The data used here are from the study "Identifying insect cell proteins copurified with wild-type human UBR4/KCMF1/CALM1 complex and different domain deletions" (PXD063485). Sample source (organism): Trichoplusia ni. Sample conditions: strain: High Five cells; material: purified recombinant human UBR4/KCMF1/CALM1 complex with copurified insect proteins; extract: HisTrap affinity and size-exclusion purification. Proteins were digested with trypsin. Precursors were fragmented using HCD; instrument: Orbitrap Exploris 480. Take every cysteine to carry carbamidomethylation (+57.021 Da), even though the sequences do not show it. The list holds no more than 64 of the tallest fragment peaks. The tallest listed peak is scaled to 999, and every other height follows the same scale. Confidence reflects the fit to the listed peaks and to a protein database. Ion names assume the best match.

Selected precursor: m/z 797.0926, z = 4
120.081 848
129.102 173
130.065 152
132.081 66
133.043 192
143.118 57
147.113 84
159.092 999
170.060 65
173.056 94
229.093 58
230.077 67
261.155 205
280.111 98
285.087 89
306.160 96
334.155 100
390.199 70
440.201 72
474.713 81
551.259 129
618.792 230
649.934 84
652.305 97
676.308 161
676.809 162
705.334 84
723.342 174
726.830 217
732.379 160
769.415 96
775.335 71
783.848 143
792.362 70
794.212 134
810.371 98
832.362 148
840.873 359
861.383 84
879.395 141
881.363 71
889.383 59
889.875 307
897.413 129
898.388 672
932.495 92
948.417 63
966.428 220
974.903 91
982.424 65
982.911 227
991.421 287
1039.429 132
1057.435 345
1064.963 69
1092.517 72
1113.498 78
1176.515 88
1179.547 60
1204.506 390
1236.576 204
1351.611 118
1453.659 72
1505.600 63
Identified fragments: imm F at 120.081, y1-H2O at 129.102, imm C(cam) at 133.043, y1 at 147.113, imm W at 159.092, b2 at 173.056, NN internal at 229.093, DN internal at 230.077, y2 at 261.155, FW-CO internal at 306.160, FW internal at 334.155, y3 at 390.199, b10-H2O²⁺ at 440.201, b6 at 551.259, y10²⁺ at 618.792, b7 at 652.305, y11²⁺ at 676.308, y11²⁺ isotope at 676.809, b8-H2O at 705.334, b8 at 723.342, y12²⁺ at 726.830, y5 at 732.379, y13-NH3²⁺ at 775.335, y13²⁺ at 783.848, b9-H2O at 792.362, b9 at 810.371, y14-NH3²⁺ at 832.362, y14²⁺ at 840.873, b10-H2O at 879.395, y15-H2O²⁺ at 889.383, y15-NH3²⁺ at 889.875, b10 at 897.413, y15²⁺ at 898.388, y7 at 932.495, y16-H2O²⁺ at 982.424, y16-NH3²⁺ at 982.911, y16²⁺ at 991.421, b11-H2O at 1039.429, b11 at 1057.435, y17²⁺ at 1064.963, y8 at 1092.517, a12 at 1176.515, y9 at 1179.547, b12 at 1204.506, y10 at 1236.576, y11 at 1351.611, b14 at 1505.600
Possible peptides: {"N(deam)GAGLHTASSCFWDNNTDGSCTVRWENK": "almost certain, 98%"}
Modified residues: deamidation on N1 | Formula: C132H193N41O48S2 | Calculated monoisotopic mass: 3184.3363 Da | Precursor error: +1.6 ppm | Share of listed intensity explained: 85% | Bond coverage: 21 of 27 | Protein: Dynein light chain Tctex-type (LOC113499168, A0A7E5W3Y5) | Residues: 76-103 | Measured neutral mass: 3184.341 Da | Order taken from the database: N1-G2, A3-H6, T22-V23, R24-W25